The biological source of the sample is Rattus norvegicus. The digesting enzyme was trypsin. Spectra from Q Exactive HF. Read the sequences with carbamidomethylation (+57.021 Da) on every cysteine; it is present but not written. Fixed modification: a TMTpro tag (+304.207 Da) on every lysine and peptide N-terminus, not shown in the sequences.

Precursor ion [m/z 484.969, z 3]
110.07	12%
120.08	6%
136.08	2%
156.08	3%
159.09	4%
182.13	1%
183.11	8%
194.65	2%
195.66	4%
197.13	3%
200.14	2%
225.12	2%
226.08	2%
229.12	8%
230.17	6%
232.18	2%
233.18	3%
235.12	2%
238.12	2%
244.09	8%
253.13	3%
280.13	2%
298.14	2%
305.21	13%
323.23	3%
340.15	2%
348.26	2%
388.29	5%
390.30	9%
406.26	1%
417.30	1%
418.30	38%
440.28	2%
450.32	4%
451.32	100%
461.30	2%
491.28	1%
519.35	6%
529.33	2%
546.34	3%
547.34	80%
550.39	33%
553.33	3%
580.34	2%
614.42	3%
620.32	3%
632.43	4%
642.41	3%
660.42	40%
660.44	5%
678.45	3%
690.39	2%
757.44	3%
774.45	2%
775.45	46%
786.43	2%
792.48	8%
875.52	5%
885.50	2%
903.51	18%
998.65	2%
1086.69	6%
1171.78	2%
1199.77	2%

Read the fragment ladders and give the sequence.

Precursor record: m/z 484.969 | charge 3+ | neutral mass 1451.885 Da.

y ladder from the C-terminus, baseline water + proton = 19.018:
y1 451.32: +432.30 = K(+304.21)
y2 550.39: +99.07 = V
y3 678.45: +128.06 = Q
What remains between the final y ion and the whole peptide (MH+)? 774.44 = unidentified residues

b ladder as read from the N-terminus, with a proton (1.007) as the base:
b1 418.30: +417.29 = L/I with the terminal +304.21
b2 547.34: +129.04 = E
b3 660.42: +113.08 = L/I
b4 775.45: +115.03 = D
b5 903.51: +128.06 = Q
Taking water and the last b ion from MH+ leaves 531.37 = a gap that could be K(+304.21) + V

This spectrum was matched to IELDQVK, which has a computed mass of 1451.884 Da. Caveat: nothing in these steps tells L from I.

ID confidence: very high, 99%
Peak annotations:
451.32	y1
550.39	y2
678.45	y3
418.30	b1
547.34	b2
660.42	b3
775.45	b4
903.51	b5
660.44	y3-H2O
529.33	b2-H2O
642.41	b3-H2O
757.44	b4-H2O
885.50	b5-H2O
390.30	a1
519.35	a2
632.43	a3
875.52	a5
229.12	int LD
244.09	int DQ
305.21	cleaved tag